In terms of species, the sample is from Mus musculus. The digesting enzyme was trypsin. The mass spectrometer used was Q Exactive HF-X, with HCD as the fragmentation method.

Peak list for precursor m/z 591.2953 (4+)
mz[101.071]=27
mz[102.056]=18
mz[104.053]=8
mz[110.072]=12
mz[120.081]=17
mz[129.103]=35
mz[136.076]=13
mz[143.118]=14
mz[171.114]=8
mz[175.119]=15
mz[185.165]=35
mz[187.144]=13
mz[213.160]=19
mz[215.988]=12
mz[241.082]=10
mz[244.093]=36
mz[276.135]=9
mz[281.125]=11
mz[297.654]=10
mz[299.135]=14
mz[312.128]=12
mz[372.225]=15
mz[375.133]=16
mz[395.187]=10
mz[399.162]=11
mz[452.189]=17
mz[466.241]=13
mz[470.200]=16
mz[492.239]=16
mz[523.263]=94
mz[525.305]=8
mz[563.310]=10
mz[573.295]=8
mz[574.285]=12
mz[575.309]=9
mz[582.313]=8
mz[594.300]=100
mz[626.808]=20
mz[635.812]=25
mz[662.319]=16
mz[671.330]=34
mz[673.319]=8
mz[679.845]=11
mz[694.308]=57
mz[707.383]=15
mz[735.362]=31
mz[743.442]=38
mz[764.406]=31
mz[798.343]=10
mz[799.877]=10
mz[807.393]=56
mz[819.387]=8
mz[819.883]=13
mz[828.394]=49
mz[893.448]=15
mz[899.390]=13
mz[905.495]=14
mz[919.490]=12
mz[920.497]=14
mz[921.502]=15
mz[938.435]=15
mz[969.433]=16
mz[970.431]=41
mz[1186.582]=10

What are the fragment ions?
594.300,y5
523.263,y4
828.394,b16++
671.330,b13++
764.406,y7
735.362,b14++
101.071,imm Q
635.812,b12++
626.808,b12-H2O++
102.056,imm E
452.189,b5-H2O
470.200,b5
707.383,y6
175.119,y1
893.448,y8
143.118,GL-CO internal
136.076,imm Y
466.241,y3
819.883,b16-NH3++
110.072,imm H
312.128,b3
399.162,b4
799.877,b15++
297.654,y5++
819.387,b16-H2O++
171.114,GL internal

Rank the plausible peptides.
1. SSHSAPIRPSYSAQEGLAGYQR [almost certain]